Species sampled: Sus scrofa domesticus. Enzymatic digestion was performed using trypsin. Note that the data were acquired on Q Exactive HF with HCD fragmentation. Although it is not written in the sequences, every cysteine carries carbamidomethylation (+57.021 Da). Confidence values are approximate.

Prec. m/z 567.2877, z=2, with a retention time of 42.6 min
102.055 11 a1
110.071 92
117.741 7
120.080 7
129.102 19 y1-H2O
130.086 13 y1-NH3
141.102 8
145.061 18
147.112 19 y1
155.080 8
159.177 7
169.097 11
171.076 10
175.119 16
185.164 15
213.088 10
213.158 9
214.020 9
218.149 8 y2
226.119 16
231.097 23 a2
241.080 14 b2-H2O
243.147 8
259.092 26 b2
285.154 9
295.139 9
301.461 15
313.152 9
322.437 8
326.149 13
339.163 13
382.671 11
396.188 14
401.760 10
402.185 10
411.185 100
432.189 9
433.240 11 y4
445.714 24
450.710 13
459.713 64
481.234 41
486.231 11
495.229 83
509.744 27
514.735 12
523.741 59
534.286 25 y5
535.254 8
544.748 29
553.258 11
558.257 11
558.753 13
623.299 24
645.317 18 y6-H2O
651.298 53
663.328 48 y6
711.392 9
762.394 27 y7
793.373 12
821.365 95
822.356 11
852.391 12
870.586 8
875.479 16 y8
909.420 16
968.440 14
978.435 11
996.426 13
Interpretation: EELVETSQAK - very strong
Molecular formula: C47H80N12O20
Calculated monoisotopic mass: 1132.5612 Da
Precursor mass error: -0.3 ppm
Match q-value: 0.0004
Precursor neutral mass: 1132.561 Da
Residues whose order the peaks leave open: S7-Q8